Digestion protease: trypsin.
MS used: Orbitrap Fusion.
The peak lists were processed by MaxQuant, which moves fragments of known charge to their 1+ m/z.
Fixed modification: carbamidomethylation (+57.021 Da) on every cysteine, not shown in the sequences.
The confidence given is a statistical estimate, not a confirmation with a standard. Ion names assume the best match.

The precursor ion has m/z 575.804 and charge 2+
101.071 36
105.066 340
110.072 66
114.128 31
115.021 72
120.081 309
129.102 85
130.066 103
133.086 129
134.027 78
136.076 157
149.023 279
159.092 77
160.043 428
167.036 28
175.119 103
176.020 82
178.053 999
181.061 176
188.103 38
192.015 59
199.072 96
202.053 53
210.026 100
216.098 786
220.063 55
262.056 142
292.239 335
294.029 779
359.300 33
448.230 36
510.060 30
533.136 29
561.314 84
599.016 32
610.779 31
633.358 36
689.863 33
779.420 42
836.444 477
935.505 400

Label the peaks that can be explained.
mz,ion
101.071,imm. Q
120.081,imm. F
159.092,imm. W
175.119,y1
188.103,a2
199.072,b2-NH3
216.098,b2
448.230,y3
561.314,y4
779.420,y6
836.444,y7
935.505,y8

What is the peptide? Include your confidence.
1. SQVGFALWSR (0.99)

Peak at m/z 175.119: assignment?
Ion y1 is the peak at m/z 175.119: the last residue (R), charge 1+.

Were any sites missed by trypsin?
No, none.

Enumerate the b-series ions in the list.
b2.

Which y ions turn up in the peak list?
y1, y3, y4, y6, y7 and y8.